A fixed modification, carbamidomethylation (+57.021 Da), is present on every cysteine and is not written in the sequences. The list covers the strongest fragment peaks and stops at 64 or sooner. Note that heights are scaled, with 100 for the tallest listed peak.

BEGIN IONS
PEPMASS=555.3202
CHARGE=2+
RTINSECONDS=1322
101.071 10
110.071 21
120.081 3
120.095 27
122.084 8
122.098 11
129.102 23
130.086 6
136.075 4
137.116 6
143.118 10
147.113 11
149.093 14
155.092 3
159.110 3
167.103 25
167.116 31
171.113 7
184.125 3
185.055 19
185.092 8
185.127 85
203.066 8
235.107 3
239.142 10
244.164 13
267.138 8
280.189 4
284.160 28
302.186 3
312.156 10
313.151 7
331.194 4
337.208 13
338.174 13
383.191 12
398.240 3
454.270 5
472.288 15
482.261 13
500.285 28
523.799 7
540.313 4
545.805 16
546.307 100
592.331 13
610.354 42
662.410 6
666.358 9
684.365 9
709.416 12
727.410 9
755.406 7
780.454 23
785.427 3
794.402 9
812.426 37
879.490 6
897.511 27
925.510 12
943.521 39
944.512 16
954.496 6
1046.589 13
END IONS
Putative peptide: R(+10)YAVPSAGLR(+10) (confidence 99%)
Mods: a heavy SILAC label on R1 and a heavy SILAC label on R10 | Monoisotopic mass: 1108.6256 Da | Backbone bonds with an ion: 8 of 9 | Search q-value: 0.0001 | Protein: DNA-dependent protein kinase catalytic subunit (PRKDC, P78527) | Location: 264-273 | Taxon: Homo sapiens | Precursor neutral mass: 1108.626 Da | Stretches of unproven order: P5-S6
Peak assignments: 185.127 is y1, 610.354 is y6, 943.521 is y9, 812.426 is b8, 167.116 is y1-H2O, 500.285 is b4, 284.160 is VPS internal, 897.511 is a9, 780.454 is y8, 472.288 is a4, 925.510 is b9, 709.416 is y7, 143.118 is AV-CO internal, 727.410 is a7, 684.365 is b6, 666.358 is b6-H2O, 185.092 is PS internal, 755.406 is b7, 171.113 is AV internal, 313.151 is b2-NH3, 136.075 is Imm-Y, 302.186 is a2, 235.107 is YA internal

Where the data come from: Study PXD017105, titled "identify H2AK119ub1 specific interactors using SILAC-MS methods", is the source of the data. Sample species: Homo sapiens. Sample details: strain: HEK293T; material: nuclear extract pull-down; extract: mononucleosome pull-down, in-gel digest; bait: H2AK119ub1 mononucleosome and unmodified H2A mononucleosome mixed. Peptides were generated by digestion with trypsin. Precursors were fragmented using HCD; instrument: Q Exactive.